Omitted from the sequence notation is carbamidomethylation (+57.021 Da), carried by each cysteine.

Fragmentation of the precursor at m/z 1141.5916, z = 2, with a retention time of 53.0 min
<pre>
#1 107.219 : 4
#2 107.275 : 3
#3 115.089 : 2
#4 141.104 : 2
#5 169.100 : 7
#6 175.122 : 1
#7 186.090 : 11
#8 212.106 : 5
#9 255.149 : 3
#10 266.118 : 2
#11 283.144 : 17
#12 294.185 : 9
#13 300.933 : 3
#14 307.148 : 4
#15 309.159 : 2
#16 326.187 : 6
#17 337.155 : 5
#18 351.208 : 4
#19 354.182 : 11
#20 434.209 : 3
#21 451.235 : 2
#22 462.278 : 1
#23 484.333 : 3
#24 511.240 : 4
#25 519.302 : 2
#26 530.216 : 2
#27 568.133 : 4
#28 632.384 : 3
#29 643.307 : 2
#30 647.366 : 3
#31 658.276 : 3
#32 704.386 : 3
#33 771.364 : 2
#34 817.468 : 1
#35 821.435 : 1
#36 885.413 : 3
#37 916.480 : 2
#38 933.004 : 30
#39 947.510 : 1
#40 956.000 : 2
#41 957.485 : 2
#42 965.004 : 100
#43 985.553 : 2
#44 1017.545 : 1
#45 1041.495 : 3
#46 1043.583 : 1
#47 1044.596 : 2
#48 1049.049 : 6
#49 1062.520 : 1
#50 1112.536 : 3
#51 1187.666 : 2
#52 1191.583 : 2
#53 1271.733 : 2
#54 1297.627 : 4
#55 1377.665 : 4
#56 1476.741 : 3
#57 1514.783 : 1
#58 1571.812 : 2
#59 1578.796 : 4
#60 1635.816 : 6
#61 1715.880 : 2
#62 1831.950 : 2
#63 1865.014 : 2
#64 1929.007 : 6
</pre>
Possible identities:
1. ANPAPPVGPALGQAGVNIM[Oxidation]GFCK (0.99)
Mods: oxidation on M19
Chemical formula: C100H160N28O29S2
Theoretical neutral mass: 2281.1347 Da
Precursor error: +14.8 ppm
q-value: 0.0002
Source protein: Large ribosomal subunit protein uL11 (rplK, A0A1D2L494)
Residues: 18-40
Species: Brochothrix thermosphacta
Order taken from the database: A1-N2, P6-V7, P9-L11, G12-Q13, G15-V16, G20-F21, C22-K23
Labelled peaks:
141.104,int PA-CO
169.100,int PA
186.090,b2+
212.106,int NP
255.149,a3+
266.118,b3-NH3+
283.144,b3+
294.185,int PPV
307.148,y2+
326.187,a4+
337.155,b4-NH3+
351.208,int PPVG
354.182,b4+
434.209,b5-NH3+
451.235,b5+
462.278,int PAPPV
511.240,y4+
519.302,int PAPPVG
647.366,b7+
658.276,y5+
704.386,b8+
771.364,y6+
885.413,y7+
916.480,y18++
933.004,y19-CH4SO++
965.004,y19++
985.553,b11+
1041.495,y9+
1049.049,y21++
1112.536,y10+
1297.627,y12+
1571.812,y16-CH4SO+
1578.796,y15+
1635.816,y16+
1831.950,y18+
1929.007,y19+

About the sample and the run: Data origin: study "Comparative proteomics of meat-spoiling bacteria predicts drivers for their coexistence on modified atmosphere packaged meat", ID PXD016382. The sample: material: bacterial cells; medium: meat simulation medium; time: exponential growth phase. The protein sample was treated with trypsin for digestion. Instrument: Q Exactive HF-X, HCD.